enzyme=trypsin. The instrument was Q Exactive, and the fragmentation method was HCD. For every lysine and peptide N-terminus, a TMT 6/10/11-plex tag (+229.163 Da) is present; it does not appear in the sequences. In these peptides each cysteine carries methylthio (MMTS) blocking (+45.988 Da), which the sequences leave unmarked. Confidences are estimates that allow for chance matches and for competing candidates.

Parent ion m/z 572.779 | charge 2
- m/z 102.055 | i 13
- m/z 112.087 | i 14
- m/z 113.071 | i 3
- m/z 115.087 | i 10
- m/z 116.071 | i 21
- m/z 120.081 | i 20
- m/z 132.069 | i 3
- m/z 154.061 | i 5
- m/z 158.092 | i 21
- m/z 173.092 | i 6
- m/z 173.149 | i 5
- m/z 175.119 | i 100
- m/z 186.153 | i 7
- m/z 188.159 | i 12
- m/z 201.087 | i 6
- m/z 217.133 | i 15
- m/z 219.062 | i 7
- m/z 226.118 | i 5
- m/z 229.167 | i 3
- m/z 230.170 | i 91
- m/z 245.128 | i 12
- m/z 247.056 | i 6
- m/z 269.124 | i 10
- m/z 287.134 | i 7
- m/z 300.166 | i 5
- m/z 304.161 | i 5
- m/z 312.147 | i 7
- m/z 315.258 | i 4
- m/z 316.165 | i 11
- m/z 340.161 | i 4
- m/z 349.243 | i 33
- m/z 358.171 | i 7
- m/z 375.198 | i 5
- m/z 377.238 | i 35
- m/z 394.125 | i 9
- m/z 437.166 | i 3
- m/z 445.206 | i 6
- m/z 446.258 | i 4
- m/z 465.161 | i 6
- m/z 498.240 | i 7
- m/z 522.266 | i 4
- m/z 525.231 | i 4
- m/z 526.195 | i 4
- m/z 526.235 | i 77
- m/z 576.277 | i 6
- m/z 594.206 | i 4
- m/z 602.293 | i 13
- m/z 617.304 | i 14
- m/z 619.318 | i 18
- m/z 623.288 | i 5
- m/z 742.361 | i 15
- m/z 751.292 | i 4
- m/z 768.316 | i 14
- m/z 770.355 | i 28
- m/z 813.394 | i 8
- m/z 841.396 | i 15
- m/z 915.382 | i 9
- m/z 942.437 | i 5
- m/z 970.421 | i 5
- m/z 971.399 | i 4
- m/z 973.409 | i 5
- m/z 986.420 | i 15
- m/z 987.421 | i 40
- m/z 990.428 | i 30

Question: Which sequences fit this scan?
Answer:
* FCPFAER | 99%

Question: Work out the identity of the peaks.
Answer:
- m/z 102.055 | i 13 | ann imm. E
- m/z 112.087 | i 14 | ann imm. R-NH3
- m/z 113.071 | i 3 | ann ?
- m/z 115.087 | i 10 | ann ?
- m/z 116.071 | i 21 | ann ?
- m/z 120.081 | i 20 | ann imm. F
- m/z 132.069 | i 3 | ann ?
- m/z 154.061 | i 5 | ann ?
- m/z 158.092 | i 21 | ann y1-NH3
- m/z 173.092 | i 6 | ann int(AE-CO)
- m/z 173.149 | i 5 | ann ?
- m/z 175.119 | i 100 | ann y1
- m/z 186.153 | i 7 | ann ?
- m/z 188.159 | i 12 | ann ?
- m/z 201.087 | i 6 | ann int(AE)
- m/z 217.133 | i 15 | ann int(PF-CO)
- m/z 219.062 | i 7 | ann int(CP-CO)
- m/z 226.118 | i 5 | ann ?
- m/z 229.167 | i 3 | ann ?
- m/z 230.170 | i 91 | ann cleaved tag
- m/z 245.128 | i 12 | ann int(PF)
- m/z 247.056 | i 6 | ann int(CP)
- m/z 269.124 | i 10 | ann ?
- m/z 287.134 | i 7 | ann y2-NH3
- m/z 300.166 | i 5 | ann ?
- m/z 304.161 | i 5 | ann y2
- m/z 312.147 | i 7 | ann ?
- m/z 315.258 | i 4 | ann ?
- m/z 316.165 | i 11 | ann int(PFA)
- m/z 340.161 | i 4 | ann ?
- m/z 349.243 | i 33 | ann a1
- m/z 358.171 | i 7 | ann y3-NH3
- m/z 375.198 | i 5 | ann y3
- m/z 377.238 | i 35 | ann b1
- m/z 394.125 | i 9 | ann int(CPF)
- m/z 437.166 | i 3 | ann ?
- m/z 445.206 | i 6 | ann int(PFAE)
- m/z 446.258 | i 4 | ann ?
- m/z 465.161 | i 6 | ann int(CPFA)
- m/z 498.240 | i 7 | ann a2
- m/z 522.266 | i 4 | ann y4
- m/z 525.231 | i 4 | ann ?
- m/z 526.195 | i 4 | ann ?
- m/z 526.235 | i 77 | ann b2
- m/z 576.277 | i 6 | ann ?
- m/z 594.206 | i 4 | ann ?
- m/z 602.293 | i 13 | ann y5-NH3
- m/z 617.304 | i 14 | ann ?
- m/z 619.318 | i 18 | ann y5
- m/z 623.288 | i 5 | ann b3
- m/z 742.361 | i 15 | ann a4
- m/z 751.292 | i 4 | ann y6-NH3
- m/z 768.316 | i 14 | ann y6
- m/z 770.355 | i 28 | ann b4
- m/z 813.394 | i 8 | ann a5
- m/z 841.396 | i 15 | ann b5
- m/z 915.382 | i 9 | ann ?
- m/z 942.437 | i 5 | ann ?
- m/z 970.421 | i 5 | ann ?
- m/z 971.399 | i 4 | ann ?
- m/z 973.409 | i 5 | ann ?
- m/z 986.420 | i 15 | ann ?
- m/z 987.421 | i 40 | ann ?
- m/z 990.428 | i 30 | ann ?

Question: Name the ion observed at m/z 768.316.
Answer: That peak, m/z 768.316, is y6: the last 6 residues (CPFAER), charge 1+.